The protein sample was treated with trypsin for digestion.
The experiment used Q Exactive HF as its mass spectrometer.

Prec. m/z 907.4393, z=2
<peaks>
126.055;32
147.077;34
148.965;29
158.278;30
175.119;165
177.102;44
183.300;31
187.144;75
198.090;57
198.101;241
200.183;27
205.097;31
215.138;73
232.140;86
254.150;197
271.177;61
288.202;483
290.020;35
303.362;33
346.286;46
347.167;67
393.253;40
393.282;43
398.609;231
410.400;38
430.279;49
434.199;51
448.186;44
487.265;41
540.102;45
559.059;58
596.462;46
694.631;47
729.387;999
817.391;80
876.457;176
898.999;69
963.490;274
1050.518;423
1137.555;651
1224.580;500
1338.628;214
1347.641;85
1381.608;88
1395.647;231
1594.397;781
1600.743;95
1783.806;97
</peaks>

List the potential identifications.
ITGFGNSSSSFPTQDIR, probability 0.99

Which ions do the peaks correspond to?
y(1) +R: 175.119
y(2) +I: 288.202
y(6): 729.387
y(7) +F: 876.457
y(8) +S: 963.490
y(9) +S: 1050.518
y(10) +S: 1137.555
y(11) +S: 1224.580
y(12) +N: 1338.628
y(13) +G: 1395.647
b(2) +IT: 215.138
y(2)-NH3: 271.177
b(3)-H2O: 254.150
a(2): 187.144
internal-GF-CO: 177.102
internal-GF: 205.097